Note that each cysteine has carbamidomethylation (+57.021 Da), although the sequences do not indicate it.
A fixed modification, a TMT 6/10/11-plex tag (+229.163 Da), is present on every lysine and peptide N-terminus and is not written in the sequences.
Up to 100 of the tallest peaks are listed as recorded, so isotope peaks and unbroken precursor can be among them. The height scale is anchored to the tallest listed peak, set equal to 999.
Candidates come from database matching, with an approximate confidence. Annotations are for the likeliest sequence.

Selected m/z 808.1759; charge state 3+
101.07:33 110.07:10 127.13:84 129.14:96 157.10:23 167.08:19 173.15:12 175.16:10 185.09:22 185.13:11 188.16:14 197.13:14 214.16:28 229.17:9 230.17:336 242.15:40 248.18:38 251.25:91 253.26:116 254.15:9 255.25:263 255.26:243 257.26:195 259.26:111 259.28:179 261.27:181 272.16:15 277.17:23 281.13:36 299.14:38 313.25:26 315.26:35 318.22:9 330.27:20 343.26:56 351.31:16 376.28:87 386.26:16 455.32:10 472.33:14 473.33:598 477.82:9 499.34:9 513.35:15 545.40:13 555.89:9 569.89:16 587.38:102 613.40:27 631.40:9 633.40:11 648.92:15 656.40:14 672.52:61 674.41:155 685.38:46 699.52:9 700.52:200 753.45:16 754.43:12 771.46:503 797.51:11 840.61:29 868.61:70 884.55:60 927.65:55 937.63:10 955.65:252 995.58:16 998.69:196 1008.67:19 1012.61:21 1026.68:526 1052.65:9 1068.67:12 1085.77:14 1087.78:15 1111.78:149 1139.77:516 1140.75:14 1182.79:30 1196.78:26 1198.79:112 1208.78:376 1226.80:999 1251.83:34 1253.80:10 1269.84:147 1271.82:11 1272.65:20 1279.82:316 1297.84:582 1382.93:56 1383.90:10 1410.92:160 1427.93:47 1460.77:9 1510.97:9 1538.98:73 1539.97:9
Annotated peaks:
376.28 y1
473.33 y2
587.38 y3
674.41 y4
771.46 y5
884.55 y6
1012.61 y7
343.26 b1
700.52 b2
868.61 b4
955.65 b5
1026.68 b6
1139.77 b7
1226.80 b8
1297.84 b9
1410.92 b10
1538.98 b11
455.32 y2-H2O
656.40 y4-H2O
753.45 y5-H2O
754.43 y5-NH3
995.58 y7-NH3
937.63 b5-H2O
1008.67 b6-H2O
1208.78 b8-H2O
1279.82 b9-H2O
315.26 a1
672.52 a2
840.61 a4
927.65 a5
998.69 a6
1198.79 a8
1269.84 a9
1382.93 a10
157.10 int(PS-CO)
167.08 int(PS-H2O)
185.09 int(PS)
185.13 int(AL)
214.16 int(LQ-CO)
242.15 int(LQ)
254.15 int(SAL-H2O)
272.16 int(SAL)
281.13 int(PSN-H2O)
299.14 int(PSN)
101.07 Imm-Q
230.17 whole tag
127.13 tag reporter
129.14 tag reporter
Matches:
1. LKPASALSALQLPSNPK (near certain, 99%)
Modified residues: only the fixed ones
Elemental formula: C102[13C]12H195N24[15N]3O29
Calculated monoisotopic mass: 2421.4928 Da
Mass error: +5.4 ppm
Source protein: Carboxylic ester hydrolase (MGAL_10B030535, A0A8B6D2D7)
Measured neutral mass: 2421.506 Da
Order not fixed by the main ion series: P3-A4

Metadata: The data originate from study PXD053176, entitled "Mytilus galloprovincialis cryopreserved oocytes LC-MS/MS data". The sample derives from Mytilus galloprovincialis. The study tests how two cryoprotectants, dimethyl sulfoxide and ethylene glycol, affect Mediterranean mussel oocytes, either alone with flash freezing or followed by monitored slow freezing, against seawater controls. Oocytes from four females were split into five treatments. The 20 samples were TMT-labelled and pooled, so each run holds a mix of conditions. Sample conditions: material: oocytes; multiplexed conditions: seawater control, DMSO 1.5 M, ethylene glycol 1.5 M, each cryoprotectant with flash freezing or monitored slow freezing; fraction: 8. Proteolysis: trypsin. These spectra were measured on LTQ Orbitrap Elite.